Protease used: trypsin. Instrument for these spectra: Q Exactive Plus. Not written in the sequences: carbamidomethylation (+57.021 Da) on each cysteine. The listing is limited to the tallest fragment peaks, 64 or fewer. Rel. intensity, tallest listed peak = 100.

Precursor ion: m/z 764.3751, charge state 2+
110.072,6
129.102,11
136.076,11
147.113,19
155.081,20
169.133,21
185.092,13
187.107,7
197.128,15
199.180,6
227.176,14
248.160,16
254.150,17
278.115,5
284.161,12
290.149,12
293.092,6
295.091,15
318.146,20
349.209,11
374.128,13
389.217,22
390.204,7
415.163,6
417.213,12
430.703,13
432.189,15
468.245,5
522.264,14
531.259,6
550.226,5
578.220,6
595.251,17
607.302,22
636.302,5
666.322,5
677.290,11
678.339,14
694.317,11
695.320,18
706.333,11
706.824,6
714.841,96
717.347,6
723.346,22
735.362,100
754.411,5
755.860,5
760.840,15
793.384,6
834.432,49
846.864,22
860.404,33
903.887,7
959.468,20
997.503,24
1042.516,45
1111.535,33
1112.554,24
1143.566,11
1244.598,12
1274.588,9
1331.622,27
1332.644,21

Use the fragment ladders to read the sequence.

Precursor (2+) at m/z 764.3751: neutral mass 1526.736 Da.

y ions, from the C-terminus, starting at water plus a proton (19.018):
y1 147.113: +128.095 = K
y2 248.160: +101.047 = T
y3 349.209: +101.049 = T
y? 607.302: +258.093 = a gap consistent with E + E
y? 678.339: +71.037 = A
y? 735.362: +57.023 = G
y? 834.432: +99.070 = V
y? 997.503: +163.071 = Y
y? 1111.535: +114.032 = N
y? 1274.588: +163.053 = Y
y? 1331.622: +57.034 = G
Last y ion to MH+: 196.12 = possibly P + V (order not shown)

b ladder (N-terminus first), start = proton (1.007):
b2 197.128: +196.121 = possibly P + V (order not shown)
b3 254.150: +57.022 = G
b4 417.213: +163.063 = Y
b5 531.259: +114.046 = N
b6 694.317: +163.058 = Y
b7 793.384: +99.067 = V

From these steps alone: <gap 196.121>GYNYVGA<gap 258.093>TTK.

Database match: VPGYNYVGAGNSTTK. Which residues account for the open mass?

VP weighs 196.121, for the gap of 196.121.
GNS weighs 258.096, for the gap of 258.093.
Calculated mass 1526.737 Da; observed 1526.736 Da.

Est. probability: 0.99
Peak identities: y(1) (147.113) | y(2) (248.160) | y(3) (349.209) | y(6) (607.302) | y(7) (678.339) | y(8) (735.362) | y(9) (834.432) | y(10) (997.503) | y(11) (1111.535) | y(12) (1274.588) | y(13) (1331.622) | y(13)^2 (666.322) | y(14)^2 (714.841) | b(2) (197.128) | b(3) (254.150) | b(4) (417.213) | b(5) (531.259) | b(6) (694.317) | b(7) (793.384) | y(1)-H2O (129.102) | y(8)-H2O (717.347) | y(14)-NH3^2 (706.333) | b(6)-NH3 (677.290) | a(2) (169.133) | a(4) (389.217) | precursor-NH3^2 (755.860) | internal PG (155.081) | internal YN (278.115) | internal PGY (318.146) | internal PGYN (432.189) | internal PGYNY (595.251) | imm. Y (136.076)
Probable co-eluting peptide: SGNDNNGDMSDEVVHSNPYSR, charge 3, m/z 765.32; its peaks: b(4) (374.128) | y(4) (522.264) | y(6) (723.346) | y(7) (860.404) | y(8) (959.468)